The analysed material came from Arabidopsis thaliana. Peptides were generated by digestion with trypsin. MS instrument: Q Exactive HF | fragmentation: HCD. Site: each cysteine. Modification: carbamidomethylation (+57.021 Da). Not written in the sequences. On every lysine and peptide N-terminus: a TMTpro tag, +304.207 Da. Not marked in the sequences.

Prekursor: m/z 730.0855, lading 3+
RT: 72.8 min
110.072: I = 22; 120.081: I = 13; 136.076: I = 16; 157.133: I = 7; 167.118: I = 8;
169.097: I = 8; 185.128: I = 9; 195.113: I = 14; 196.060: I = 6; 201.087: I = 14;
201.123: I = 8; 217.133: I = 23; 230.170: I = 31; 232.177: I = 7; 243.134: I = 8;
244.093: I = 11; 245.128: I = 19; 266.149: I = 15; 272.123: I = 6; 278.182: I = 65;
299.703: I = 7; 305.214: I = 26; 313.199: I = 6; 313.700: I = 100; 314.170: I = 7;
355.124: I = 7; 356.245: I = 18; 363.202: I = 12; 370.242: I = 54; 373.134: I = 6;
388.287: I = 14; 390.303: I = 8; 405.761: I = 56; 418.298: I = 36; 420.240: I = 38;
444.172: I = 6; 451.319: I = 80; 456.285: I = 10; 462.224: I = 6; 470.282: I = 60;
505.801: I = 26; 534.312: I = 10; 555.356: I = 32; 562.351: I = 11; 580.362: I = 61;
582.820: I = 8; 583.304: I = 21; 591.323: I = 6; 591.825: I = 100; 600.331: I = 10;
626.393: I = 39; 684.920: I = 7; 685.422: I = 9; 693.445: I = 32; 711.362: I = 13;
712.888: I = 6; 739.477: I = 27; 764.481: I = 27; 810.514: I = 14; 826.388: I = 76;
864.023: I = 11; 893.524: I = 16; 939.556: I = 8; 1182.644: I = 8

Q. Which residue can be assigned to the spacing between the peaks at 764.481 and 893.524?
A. gap=129.043; residue=glutamate (E); residue mass=129.043

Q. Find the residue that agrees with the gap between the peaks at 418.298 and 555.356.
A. The match is histidine (H): gap 137.058, residue mass 137.059.

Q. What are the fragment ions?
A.
mz,ion
451.319,y1 +K
580.362,y2 +E
693.445,y3 +L
764.481,y4 +A
893.524,y5 +E
418.298,b1 +I
555.356,b2 +H
278.182,b2 2+
626.393,b3 +A
313.700,b3 2+
739.477,b4 +L
370.242,b4 2+
810.514,b5 +A
405.761,b5 2+
939.556,b6 +E
470.282,b6 2+
505.801,b7 2+ +A
534.312,b8 2+ +G
1182.644,b9 +D
591.825,b9 2+
712.888,b11 2+ +IE
562.351,y2-H2O
582.820,b9-H2O 2+
390.303,a1
157.133,int(AL-CO)
185.128,int(AL)
201.087,int(AE)
243.134,int(IE)
244.093,int(AGD)
272.123,int(AEA)
314.170,int(LAE)
373.134,int(EAGD)
110.072,immonium H
305.214,tag ion

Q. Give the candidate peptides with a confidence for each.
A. IHALAEAGDIEALEK [99%]